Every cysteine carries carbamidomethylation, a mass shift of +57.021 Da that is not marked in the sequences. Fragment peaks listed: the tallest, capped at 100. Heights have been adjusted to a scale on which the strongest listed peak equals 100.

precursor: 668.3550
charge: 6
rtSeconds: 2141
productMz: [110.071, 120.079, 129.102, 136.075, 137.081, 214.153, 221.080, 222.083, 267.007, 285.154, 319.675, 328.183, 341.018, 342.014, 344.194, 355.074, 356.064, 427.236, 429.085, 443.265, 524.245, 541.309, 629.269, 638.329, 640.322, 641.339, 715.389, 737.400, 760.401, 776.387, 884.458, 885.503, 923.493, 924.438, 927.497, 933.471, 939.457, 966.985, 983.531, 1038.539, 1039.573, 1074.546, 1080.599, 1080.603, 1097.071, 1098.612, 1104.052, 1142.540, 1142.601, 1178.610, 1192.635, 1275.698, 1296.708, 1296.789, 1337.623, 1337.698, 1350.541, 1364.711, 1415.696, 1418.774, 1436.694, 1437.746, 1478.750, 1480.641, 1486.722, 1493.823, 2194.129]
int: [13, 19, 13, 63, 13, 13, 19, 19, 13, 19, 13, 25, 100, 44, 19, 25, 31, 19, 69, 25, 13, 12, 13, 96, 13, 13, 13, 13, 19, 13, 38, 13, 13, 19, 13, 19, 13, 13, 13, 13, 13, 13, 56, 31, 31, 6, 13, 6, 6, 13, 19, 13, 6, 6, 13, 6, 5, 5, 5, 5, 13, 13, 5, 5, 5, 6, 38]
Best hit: LFNKWSFEGVEVKDVSLVDYIQISQPVFVPHTAGR, probability 0.90
Mass error: +0.7 ppm | Bonds covered: 10 of 34 | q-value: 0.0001 | Measured neutral mass: 4004.086 Da
Annotation: 110.071 = imm(H); 120.079 = imm(F); 136.075 = imm(Y); 319.675 = y6^2+; 328.183 = internal VEV; 344.194 = internal PVF; 443.265 = internal PVFV; 638.329 = y6; 737.400 = y7; 760.401 = y14-NH3^2+; 884.458 = y8; 923.493 = b7; 933.471 = b16^2+; 983.531 = y9; 1080.599 = y10; 1097.071 = b19^2+; 1178.610 = b20^2+; 1436.694 = b12

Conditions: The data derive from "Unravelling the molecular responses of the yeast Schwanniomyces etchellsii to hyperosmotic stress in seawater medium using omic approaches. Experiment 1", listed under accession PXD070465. The sample: organism: Schwanniomyces etchellsii; strain: CECT 11406; material: yeast cells. Protease for the digest: trypsin. The experiment used TripleTOF 6600+ as its mass spectrometer.